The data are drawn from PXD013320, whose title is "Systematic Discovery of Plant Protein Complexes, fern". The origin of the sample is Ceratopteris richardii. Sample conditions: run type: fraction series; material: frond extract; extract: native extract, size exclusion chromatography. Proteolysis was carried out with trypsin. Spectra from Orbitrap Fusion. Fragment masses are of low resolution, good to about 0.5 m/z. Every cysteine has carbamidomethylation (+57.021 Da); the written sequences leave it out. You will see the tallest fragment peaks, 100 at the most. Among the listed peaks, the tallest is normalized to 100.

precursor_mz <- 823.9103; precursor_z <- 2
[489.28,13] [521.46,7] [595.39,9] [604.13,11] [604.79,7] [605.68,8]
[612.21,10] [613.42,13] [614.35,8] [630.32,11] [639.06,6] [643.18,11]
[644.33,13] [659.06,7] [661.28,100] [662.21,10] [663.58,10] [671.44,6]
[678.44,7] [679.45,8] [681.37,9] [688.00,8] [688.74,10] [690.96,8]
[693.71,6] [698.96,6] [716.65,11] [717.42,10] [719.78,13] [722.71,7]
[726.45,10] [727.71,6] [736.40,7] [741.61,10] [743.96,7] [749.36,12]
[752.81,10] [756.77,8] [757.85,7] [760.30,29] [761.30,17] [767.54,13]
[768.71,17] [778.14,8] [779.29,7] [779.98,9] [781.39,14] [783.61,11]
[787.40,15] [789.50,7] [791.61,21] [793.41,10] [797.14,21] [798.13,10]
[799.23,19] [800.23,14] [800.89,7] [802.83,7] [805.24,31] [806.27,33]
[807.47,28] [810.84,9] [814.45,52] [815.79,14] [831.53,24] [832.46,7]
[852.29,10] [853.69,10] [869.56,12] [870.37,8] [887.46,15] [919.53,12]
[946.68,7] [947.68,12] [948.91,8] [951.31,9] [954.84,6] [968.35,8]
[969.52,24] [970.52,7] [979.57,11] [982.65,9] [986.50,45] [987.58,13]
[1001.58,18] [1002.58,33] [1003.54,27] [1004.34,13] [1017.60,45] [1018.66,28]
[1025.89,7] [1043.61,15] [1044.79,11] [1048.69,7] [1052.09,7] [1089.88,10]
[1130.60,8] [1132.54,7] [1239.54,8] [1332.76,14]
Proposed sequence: TNVDSIWAVGDVTNR, 99%
Monoisotopic mass: 1645.8060 Da | Mass error: +0.0 ppm | Explained intensity: 35% | Backbone bonds with an ion: 7 of 14 | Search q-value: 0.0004 | Observed mass: 1645.806 Da
What each peak is:
661.28 y6
986.50 b9
1017.60 y9
760.30 y7
1018.66 y9 M+1
969.52 b9-NH3
831.53 y8
761.30 y7 M+1
887.46 b8
1043.61 b10
1332.76 y12
613.42 b6-NH3
644.33 y6-NH3
987.58 b9 M+1
489.28 y4 or a5
869.56 b8-H2O
716.65 y13++
630.32 b6
1044.79 b10 M+1
662.21 y6 M+1
870.37 b8-H2O M+1
970.52 b9-NH3 M+1
832.46 y8 M+1